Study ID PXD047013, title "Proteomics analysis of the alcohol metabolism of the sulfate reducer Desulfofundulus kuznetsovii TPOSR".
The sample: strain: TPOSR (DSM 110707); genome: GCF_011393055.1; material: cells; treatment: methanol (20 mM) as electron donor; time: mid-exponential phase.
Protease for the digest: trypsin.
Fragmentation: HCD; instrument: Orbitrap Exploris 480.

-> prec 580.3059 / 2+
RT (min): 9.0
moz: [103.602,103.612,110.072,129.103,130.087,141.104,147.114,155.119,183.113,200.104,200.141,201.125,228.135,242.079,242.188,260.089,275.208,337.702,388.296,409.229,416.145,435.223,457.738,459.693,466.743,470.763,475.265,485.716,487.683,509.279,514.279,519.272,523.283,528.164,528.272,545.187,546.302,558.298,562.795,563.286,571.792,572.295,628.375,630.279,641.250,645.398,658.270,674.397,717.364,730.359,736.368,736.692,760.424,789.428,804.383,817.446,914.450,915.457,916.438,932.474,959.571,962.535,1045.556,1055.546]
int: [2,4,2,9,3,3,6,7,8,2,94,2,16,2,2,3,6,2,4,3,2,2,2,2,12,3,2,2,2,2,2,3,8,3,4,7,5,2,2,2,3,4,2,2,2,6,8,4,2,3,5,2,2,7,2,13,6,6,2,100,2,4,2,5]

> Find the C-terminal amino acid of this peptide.
K (lysine).

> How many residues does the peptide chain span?
A total of 10 residues.

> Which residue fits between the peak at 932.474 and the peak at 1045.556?
The gap comes to 113.082. The residue that fits is leucine or isoleucine (L/I), residue mass 113.084.

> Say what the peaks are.
y1-18: 129.103
y1-17: 130.087
y1: 147.114
a2: 200.141
b2: 228.135
int IK: 242.188
y2: 275.208
y3: 388.296
y7(2+): 409.229
int N[+0.9840]GDQ: 416.145
y8-18(2+): 457.738
y8(2+): 466.743
y9-18(2+): 514.279
y9(2+): 523.283
precursor-17(2+): 571.792
precursor-17(2+) M+1: 572.295
y5-17: 628.375
y5: 645.398
y6: 760.424
y7: 817.446
y8: 932.474
y9: 1045.556

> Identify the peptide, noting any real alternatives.
NIN[+0.9840]GDQEIKK [confident]